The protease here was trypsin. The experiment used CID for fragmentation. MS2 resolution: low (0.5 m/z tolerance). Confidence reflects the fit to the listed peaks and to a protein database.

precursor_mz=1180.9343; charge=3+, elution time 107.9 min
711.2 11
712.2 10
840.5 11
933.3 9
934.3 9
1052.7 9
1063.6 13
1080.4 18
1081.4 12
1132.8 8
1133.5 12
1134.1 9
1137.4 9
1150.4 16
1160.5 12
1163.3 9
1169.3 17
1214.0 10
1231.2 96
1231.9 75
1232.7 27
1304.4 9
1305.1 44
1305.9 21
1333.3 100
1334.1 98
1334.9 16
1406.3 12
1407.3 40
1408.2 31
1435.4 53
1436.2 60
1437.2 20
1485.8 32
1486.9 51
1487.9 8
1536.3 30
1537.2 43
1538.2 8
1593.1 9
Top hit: (cam)-LDALTTGFGFPVGAATLADEVGVDVAQHVAEDLGK
How sure: speculative
Could also be: LD(cam)ALTTGFGFPVGAATLADEVGVDVAQHVAEDLGK, speculative
The peaks do not settle the modification site.
Annotation for the first candidate:
711.2 11 b(7)-H2O
712.2 10 unassigned
840.5 11 unassigned
933.3 9 b(9)
934.3 9 unassigned
1052.7 9 b(21)^2
1063.6 13 unassigned
1080.4 18 b(10)
1081.4 12 b(10) iso1
1132.8 8 unassigned
1133.5 12 y(23)^2
1134.1 9 unassigned
1137.4 9 unassigned
1150.4 16 unassigned
1160.5 12 unassigned
1163.3 9 unassigned
1169.3 17 unassigned
1214.0 10 unassigned
1231.2 96 y(25)^2
1231.9 75 unassigned
1232.7 27 unassigned
1304.4 9 unassigned
1305.1 44 y(26)^2
1305.9 21 unassigned
1333.3 100 y(27)^2
1334.1 98 unassigned
1334.9 16 unassigned
1406.3 12 unassigned
1407.3 40 unassigned
1408.2 31 unassigned
1435.4 53 y(29)^2
1436.2 60 unassigned
1437.2 20 unassigned
1485.8 32 y(30)^2
1486.9 51 unassigned
1487.9 8 unassigned
1536.3 30 y(31)^2
1537.2 43 unassigned
1538.2 8 unassigned
1593.1 9 y(32)^2